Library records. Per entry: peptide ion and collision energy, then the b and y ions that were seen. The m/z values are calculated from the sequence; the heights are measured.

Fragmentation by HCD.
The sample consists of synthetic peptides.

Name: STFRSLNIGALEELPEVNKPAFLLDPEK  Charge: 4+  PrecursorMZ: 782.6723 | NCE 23
ion at 1531.812, 17 b14
ion at 1418.727, 28 b13
ion at 1160.642, 38 b11
ion at 1105.091, 62 y20++
ion at 1076.580, 39 y19++
ion at 1047.558, 177 b10
ion at 1041.062, 72 y18++
ion at 1029.562, 54 y9
ion at 986.013, 33 b18++
ion at 984.520, 261 y17++
ion at 976.521, 69 b9
ion at 932.509, 28 y8
ion at 919.999, 205 y16++
ion at 919.500, 81 b8
ion at 855.477, 150 y15++
ion at 850.467, 22 y23+++
ion at 814.936, 14 b15++
ion at 806.416, 107 b7
ion at 798.935, 1000 y14++
ion at 766.409, 105 b14++
ion at 756.406, 24 b21+++
ion at 718.056, 12 y19+++
ion at 709.867, 233 b13++
ion at 694.377, 52 y18+++
ion at 692.373, 55 b6
ion at 685.888, 37 y12++
ion at 645.346, 154 b12++
ion at 636.353, 43 y11++
ion at 601.319, 25 y5
ion at 580.825, 124 b11++
ion at 570.654, 47 y15+++
ion at 532.959, 169 y14+++
ion at 524.283, 233 b10++
ion at 515.284, 43 y9++
ion at 492.257, 10 b4
ion at 488.764, 86 b9++
ion at 488.235, 17 y4
ion at 460.253, 42 b8++
ion at 431.239, 8 y7++
ion at 403.711, 30 b7++
ion at 373.208, 104 y3
ion at 189.087, 12 b2
ion at 187.108, 14 y3++
ion at 147.113, 20 y1

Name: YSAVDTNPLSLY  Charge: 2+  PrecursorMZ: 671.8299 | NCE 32
ion at 1048.495, 65 b10
ion at 961.463, 44 b9
ion at 848.378, 110 b8
ion at 751.326, 827 b7
ion at 637.283, 120 b6
ion at 592.334, 359 y5
ion at 536.235, 134 b5
ion at 421.208, 152 b4
ion at 382.197, 81 y3
ion at 322.140, 188 b3
ion at 295.165, 591 y2
ion at 251.103, 212 b2
ion at 182.081, 1000 y1

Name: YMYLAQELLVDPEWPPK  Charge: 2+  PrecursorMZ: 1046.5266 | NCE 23
ion at 1751.835, 56 b14
ion at 1634.879, 13 y14
ion at 1565.756, 13 b13
ion at 1521.795, 127 y13
ion at 1450.758, 132 y12
ion at 1339.660, 90 b11
ion at 1322.699, 168 y11
ion at 1224.633, 315 b10
ion at 1193.656, 209 y10
ion at 1125.565, 256 b9
ion at 1080.572, 371 y9
ion at 1012.481, 223 b8
ion at 967.488, 495 y8
ion at 899.397, 148 b7
ion at 868.420, 677 y7
ion at 770.354, 95 b6
ion at 753.393, 355 y6
ion at 642.296, 108 b5
ion at 571.258, 87 b4
ion at 527.298, 81 y4
ion at 458.174, 159 b3
ion at 341.218, 1000 y3
ion at 295.111, 68 b2
ion at 244.166, 47 y2
ion at 147.113, 6 y1